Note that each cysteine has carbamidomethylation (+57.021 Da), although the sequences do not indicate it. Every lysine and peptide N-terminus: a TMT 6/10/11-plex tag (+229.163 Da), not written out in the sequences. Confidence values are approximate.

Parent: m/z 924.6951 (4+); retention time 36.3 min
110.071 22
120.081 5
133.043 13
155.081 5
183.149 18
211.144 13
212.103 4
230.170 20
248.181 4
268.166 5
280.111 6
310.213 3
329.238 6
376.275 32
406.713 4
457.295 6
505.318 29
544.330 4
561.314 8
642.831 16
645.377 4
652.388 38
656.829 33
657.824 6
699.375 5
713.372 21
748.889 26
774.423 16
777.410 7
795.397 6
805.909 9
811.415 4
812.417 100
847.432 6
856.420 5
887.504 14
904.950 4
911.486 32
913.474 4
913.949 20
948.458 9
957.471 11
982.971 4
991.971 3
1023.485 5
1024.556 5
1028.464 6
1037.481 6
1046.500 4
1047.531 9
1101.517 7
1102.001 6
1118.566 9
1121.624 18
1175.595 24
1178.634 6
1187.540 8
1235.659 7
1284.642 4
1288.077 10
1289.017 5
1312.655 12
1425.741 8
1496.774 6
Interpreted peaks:
y1 +K	376.275
y2 +E	505.318
y3 +F	652.388
y4 +C	812.417
y4(2+)	406.713
y5 +V	911.486
y7 +PL	1121.624
y7(2+)	561.314
y8 +G	1178.634
y9 +G	1235.659
b1 +V	329.238
b2 +Q	457.295
b3 +S	544.330
b4 +T	645.377
b5 +E	774.423
b6 +L	887.504
b7 +C	1047.531
b8 +A	1118.566
b9 +G	1175.595
b10 +H	1312.655
b10(2+)	656.829
b11 +L	1425.741
b11(2+)	713.372
b12 +A	1496.774
b12(2+)	748.889
b13(2+) +G	777.410
b14(2+) +G	805.909
b16(2+) +TD	913.949
b17(2+) +S	957.471
b18(2+) +C	1037.481
b19(2+) +Q	1101.517
b21(2+) +GD	1187.540
b24(2+) +SGG	1288.077
y4-NH3	795.397
b15-H2O(2+)	847.432
b16-H2O(2+)	904.950
b17-H2O(2+)	948.458
b18-H2O(2+)	1028.464
internal GP	155.081
internal PL-CO	183.149
internal PL	211.144
internal GGP	212.103
internal GPL	268.166
internal PLV	310.213
immonium H	110.071
immonium F	120.081
immonium C(cam)	133.043
cleaved tag	230.170
Possible peptides: {"VQSTELCAGHLAGGTDSCQGDSGGPLVCFEK": "99%"}
Elemental formula: C148[13C]8H249N41[15N]2O54S3
Calculated monoisotopic mass: 3694.7431 Da
Matched intensity: 89%
From protein: Plasminogen (PLG, P00747)
Species: Homo sapiens
Stretches of unproven order: T15-D16, G20-D21, P25-L26

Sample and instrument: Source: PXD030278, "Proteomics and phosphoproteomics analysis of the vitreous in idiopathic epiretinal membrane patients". Species of origin: Homo sapiens. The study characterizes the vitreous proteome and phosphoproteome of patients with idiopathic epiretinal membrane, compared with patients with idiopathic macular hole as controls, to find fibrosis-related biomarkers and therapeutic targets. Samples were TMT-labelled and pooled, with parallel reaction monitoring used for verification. The peptides result from digestion with trypsin. The instrument in this experiment was Orbitrap Exploris 480; ions were fragmented by HCD.